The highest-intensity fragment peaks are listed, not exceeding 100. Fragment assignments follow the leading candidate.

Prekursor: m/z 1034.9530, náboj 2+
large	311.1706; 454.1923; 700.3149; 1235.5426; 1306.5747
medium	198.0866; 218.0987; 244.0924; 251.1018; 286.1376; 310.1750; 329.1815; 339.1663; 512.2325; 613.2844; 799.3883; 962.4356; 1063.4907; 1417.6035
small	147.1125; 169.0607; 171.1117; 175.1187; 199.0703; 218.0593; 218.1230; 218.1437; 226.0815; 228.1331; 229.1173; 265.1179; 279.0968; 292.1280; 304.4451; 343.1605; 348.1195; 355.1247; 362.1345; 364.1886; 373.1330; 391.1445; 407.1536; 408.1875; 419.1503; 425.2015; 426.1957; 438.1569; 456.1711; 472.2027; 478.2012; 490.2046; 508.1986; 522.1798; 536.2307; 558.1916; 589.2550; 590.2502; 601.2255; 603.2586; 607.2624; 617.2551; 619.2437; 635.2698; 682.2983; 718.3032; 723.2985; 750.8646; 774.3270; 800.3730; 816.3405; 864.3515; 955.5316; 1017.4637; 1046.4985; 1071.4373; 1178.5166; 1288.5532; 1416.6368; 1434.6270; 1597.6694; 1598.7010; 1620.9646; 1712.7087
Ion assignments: 147.11 = y1; 310.18 = y2; 425.20 = y3; 512.23 = y4; 613.28 = y5; 700.31 = y6; 799.39 = y7; 962.44 = y8; 1063.49 = y9; 1178.52 = y10; 1235.54 = y11; 1306.57 = y12; 1434.63 = y13; 1712.71 = y15; 244.09 = b3; 472.20 = b5; 635.27 = b6; 682.30 = y6-H2O; 1288.55 = y12-H2O; 1416.64 = y13-H2O; 1417.60 = y13-NH3; 169.06 = b2-H2O; 226.08 = b3-H2O; 339.17 = b4-H2O; 454.19 = b5-H2O; 617.26 = b6-H2O; 816.34 = b8-H2O; 171.11 = internal-GI; 228.13 = internal-GGI; 229.12 = internal-ID; 251.10 = internal-DY-CO; 265.12 = internal-TY; 279.10 = internal-DY; 286.14 = internal-GID; 292.13 = internal-YQ; 343.16 = internal-GGID; 364.19 = internal-TYV; 391.14 = internal-STSD; 407.15 = internal-DYQ
Hits:
* EGGIDYQAGDTYVSTSDYK (confident)
Formula: C89H129N21O36 | Precursor error: +0.3 ppm | Explained intensity: 67% | Backbone bonds with an ion: 16 of 18 | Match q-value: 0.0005 | From protein: Cyclin-dependent kinase 13 (CDK13, Q14004) | Protein positions: 1318-1336 | Order taken from the database: E1-G3

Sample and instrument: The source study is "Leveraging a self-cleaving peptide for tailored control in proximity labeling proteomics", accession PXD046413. Derived from Homo sapiens. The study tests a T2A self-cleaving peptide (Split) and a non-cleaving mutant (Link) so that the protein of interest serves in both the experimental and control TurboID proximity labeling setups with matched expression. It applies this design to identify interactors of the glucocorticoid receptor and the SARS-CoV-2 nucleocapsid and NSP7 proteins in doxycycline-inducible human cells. Sample conditions: material: cells; extract: streptavidin pull-down of biotinylated proteins. Digestion: trypsin. Recorded on Q Exactive HF. Processing: isotope clusters collapsed and converted to charge 1; other peaks left as measured.